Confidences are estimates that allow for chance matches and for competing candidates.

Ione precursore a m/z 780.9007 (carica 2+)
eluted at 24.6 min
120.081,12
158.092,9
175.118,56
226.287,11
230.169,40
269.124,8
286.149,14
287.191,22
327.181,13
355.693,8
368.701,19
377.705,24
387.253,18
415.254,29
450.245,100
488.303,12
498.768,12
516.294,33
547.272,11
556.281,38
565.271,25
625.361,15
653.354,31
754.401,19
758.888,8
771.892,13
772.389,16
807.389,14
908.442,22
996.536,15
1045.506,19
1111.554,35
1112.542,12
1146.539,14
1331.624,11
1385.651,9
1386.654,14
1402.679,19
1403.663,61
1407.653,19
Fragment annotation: 175.12: y_1 +R, 450.25: y_3 +FQ, 565.27: y_4 +D, 807.39: y_6 +LE, 908.44: y_7 +T, 1045.51: y_8 +H, 287.19: b_1 +[TMT6plex]-G, 516.29: b_3 +QT, 653.35: b_4 +H, 754.40: b_5 +T, 377.71: b_5(2+), 996.54: b_7 +LE, 498.77: b_7(2+), 1111.55: b_8 +D, 556.28: b_8(2+), 158.09: y_1-NH3, 286.15: y_2-NH3, 368.70: b_5-H2O(2+), 387.25: a_2, 488.30: a_3, 625.36: a_4, 771.89: p-H2O(2+), 772.39: p-NH3(2+), 120.08: immonium F, 230.17: whole tag
ID: [TMT6plex]-GQTHTLEDFQR
Match confidence: 0.99
Elemental formula: C64[13C]4H106N19[15N]O22; Calculated mass: 1559.7895 Da; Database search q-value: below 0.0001; Species: Homo sapiens; Order taken from the database: Q2-T3, L6-E7, F9-Q10

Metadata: Taxonomy: Homo sapiens. Sample details: strain: SaOS-2; material: osteosarcoma cells; tmt mix: MST4 overexpression and empty vector control, three replicates each. Digested with trypsin. Mass spectrometer: Orbitrap Fusion. Fragmentation method: HCD.